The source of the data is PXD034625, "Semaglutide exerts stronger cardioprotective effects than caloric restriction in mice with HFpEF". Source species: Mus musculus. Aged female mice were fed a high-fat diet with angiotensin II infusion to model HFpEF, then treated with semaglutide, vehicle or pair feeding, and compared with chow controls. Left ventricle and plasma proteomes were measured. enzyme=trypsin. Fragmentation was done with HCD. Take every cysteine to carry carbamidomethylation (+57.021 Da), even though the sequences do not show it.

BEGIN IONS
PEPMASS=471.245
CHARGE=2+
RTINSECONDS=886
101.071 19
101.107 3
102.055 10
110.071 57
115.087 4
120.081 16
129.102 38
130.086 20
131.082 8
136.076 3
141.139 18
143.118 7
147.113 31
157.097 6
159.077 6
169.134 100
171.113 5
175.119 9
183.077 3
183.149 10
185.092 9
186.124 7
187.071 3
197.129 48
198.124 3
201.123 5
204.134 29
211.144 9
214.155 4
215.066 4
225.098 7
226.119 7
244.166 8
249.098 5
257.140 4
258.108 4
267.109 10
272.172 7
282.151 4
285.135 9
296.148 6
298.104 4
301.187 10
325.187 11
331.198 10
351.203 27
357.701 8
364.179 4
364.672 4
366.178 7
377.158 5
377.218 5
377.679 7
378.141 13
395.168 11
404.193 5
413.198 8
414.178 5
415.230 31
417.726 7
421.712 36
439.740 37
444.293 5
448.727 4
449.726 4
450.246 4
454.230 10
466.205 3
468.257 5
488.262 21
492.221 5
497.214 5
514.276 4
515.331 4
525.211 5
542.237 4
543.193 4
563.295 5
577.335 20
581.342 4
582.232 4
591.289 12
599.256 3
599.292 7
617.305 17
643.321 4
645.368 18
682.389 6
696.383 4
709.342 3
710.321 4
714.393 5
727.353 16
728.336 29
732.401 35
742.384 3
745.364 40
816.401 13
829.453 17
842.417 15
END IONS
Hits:
#1 [Delta:H(2)C(2)]-VAQEHFGK: very weak, 25%
Neutral mass: 940.475 Da
Fragment assignments: y1 (147.113); y2 (204.134); y3 (351.203); y4 (488.262); y5 (617.305); y6 (745.364); y7 (816.401); b2 (197.129); b3 (325.187); b4 (454.230); b5 (591.289); b5^2+ (296.148); y1-18 (129.102); y1-17 (130.086); y2-18 (186.124); y5-18 (599.292); y6-18 (727.353); y6-17 (728.336); y6-18^2+ (364.179); y6-17^2+ (364.672); a2 (169.134); a5 (563.295); int(EH-18) (249.098); int(HF-28) (257.140); int(QE) (258.108); int(EH) (267.109); int(HF) (285.135); int(QEH-18) (377.158); int(QEH) (395.168); int(EHF) (414.178); int(AQEH) (466.205); int(QEHF) (542.237); Imm-Q (101.071); Imm-K (101.107); Imm-E (102.055); Imm-H (110.071); Imm-F (120.081)